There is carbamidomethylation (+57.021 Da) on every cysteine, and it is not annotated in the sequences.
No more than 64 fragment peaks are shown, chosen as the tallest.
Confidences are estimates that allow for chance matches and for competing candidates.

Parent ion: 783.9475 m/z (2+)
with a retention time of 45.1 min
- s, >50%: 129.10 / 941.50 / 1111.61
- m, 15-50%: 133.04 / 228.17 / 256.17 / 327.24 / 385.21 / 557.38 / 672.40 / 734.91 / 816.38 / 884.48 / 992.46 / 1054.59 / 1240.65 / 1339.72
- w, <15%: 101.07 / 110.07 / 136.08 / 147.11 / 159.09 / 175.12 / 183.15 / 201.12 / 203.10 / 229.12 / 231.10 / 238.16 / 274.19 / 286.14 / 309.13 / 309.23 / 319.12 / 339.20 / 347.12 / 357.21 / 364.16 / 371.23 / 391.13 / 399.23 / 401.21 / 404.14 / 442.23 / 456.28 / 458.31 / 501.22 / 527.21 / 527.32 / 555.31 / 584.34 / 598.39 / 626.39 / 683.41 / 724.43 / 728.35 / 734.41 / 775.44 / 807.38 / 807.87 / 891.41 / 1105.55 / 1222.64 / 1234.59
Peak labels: {"175.12": "y1+ +R", "274.19": "y2+ +V", "458.31": "y4+ +AI", "557.38": "y5+ +V", "672.40": "y6+ +D", "884.48": "y8+ +PD", "941.50": "y9+ +G", "1054.59": "y10+ +L", "1111.61": "y11+ +G", "1240.65": "y12+ +E", "1339.72": "y13+ +V", "734.41": "y14++ +K", "228.17": "b2+ +VK", "327.24": "b3+ +V", "456.28": "b4+ +E", "626.39": "b6+ +GL", "683.41": "b7+ +G", "1222.64": "y12-H2O+", "309.23": "b3-H2O+", "598.39": "a6+", "201.12": "internal VE-CO", "229.12": "internal VE", "286.14": "internal VEG", "339.20": "internal KVE-H2O", "357.21": "internal KVE", "399.23": "internal VEGL", "734.91": "y14++ isotope"}
Proposed peptide: VKVEGLGPDDVAIVR [99%]
Mods: none
Molecular formula: C69H119N19O22
Monoisotopic mass: 1565.8777 Da
Explained intensity: 56%
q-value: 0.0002
From protein: Filamin-A-like (LOC116305872, A0A6P8IWE9)
Observed mass: 1565.880 Da
Residues the ladder does not order: P8-D9, A12-I13

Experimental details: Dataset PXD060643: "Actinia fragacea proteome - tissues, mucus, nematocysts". The sample derives from Actinia fragacea. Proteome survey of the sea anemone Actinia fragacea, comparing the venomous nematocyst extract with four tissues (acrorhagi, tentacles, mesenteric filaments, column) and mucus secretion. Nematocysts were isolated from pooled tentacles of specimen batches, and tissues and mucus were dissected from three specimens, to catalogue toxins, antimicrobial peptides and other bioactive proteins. The sample: extract: SDT buffer protein extract, trypsin digest. The proteins had been digested by trypsin. Mass spectrometer: Q Exactive HF. Fragmentation method: HCD.